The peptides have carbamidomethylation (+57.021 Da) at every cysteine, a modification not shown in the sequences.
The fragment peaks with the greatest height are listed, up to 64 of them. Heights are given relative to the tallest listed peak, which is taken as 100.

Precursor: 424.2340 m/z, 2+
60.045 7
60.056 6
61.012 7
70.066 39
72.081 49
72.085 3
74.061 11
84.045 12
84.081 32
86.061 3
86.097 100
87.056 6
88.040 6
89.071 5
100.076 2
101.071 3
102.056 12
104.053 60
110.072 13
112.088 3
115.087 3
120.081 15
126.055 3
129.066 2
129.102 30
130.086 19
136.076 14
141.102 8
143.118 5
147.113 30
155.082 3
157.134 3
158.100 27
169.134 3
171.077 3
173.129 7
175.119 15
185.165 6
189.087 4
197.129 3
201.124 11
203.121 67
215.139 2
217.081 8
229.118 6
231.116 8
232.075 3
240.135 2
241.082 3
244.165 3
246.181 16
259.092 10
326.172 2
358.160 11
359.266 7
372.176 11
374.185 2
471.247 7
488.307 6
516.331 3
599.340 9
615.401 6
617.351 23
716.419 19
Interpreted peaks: {"147.11": "y1", "246.18": "y2", "359.27": "y3", "488.31": "y4", "617.35": "y5", "716.42": "y6", "231.12": "b2", "129.10": "y1-18", "130.09": "y1-17", "599.34": "y5-18", "203.12": "a2", "201.12": "int(VE-28)", "229.12": "int(VE)", "241.08": "int(EE-18)", "259.09": "int(EE)", "358.16": "int(VEE)", "372.18": "int(EEI)", "471.25": "int(VEEI)", "72.08": "imm. V", "84.05": "imm. E-18", "84.08": "imm. K-17", "86.10": "imm. L/I", "102.06": "imm. E", "104.05": "imm. M"}
Best hit: MVEEIVK [confident]
Mods: none; Precursor error: +1.6 ppm; Bond coverage: 6 of 6; Protein match: Fibrinogen gamma chain (Fgg, Q8VCM7); Order taken from the database: none

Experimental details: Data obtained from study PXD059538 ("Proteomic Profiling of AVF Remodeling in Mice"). Biological source: Mus musculus. Sample conditions: material: inferior vena cava tissue; time: postoperative day 7. Digestion of the proteins employed trypsin. The instrument used was Q Exactive HF.